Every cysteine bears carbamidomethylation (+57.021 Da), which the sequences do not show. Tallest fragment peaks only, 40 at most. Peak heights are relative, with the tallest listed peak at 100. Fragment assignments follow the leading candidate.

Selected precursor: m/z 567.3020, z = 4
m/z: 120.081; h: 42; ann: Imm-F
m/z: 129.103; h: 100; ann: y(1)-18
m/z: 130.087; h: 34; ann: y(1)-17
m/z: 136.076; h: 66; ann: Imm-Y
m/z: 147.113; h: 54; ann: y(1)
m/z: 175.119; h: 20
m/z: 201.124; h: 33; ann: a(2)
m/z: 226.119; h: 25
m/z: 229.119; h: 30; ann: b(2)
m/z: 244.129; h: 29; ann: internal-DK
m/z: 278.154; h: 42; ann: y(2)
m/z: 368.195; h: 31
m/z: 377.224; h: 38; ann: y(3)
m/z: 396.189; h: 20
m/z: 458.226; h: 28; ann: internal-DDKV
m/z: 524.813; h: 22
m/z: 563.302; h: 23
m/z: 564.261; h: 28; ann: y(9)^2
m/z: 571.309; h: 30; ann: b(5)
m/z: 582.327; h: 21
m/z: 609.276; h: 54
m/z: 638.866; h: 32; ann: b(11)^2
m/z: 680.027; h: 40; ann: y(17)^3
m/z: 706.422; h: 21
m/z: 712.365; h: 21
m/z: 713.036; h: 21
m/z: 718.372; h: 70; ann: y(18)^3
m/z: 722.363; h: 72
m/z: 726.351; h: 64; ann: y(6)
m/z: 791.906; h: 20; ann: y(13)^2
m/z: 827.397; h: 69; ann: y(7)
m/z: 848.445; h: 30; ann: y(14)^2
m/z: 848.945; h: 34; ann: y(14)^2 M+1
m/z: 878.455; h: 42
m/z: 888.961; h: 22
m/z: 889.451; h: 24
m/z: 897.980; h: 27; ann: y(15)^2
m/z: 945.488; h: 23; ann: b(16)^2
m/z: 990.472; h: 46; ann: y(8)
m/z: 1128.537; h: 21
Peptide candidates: {"LDDKVLDKIVHYTSFDVMK": "99%"}
Chemical formula: C103H164N24O31S
Matched intensity: 69%
Cleavages seen: 12 of 18
From protein: Sulfotransferase 1C4 (SULT1C4, O75897)
Measured neutral mass: 2265.179 Da
Order not fixed by the main ion series: D3-K4, D7-V10, S14-D16

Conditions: Sample species: Homo sapiens. enzyme=trypsin. Note that fragmentation was by HCD.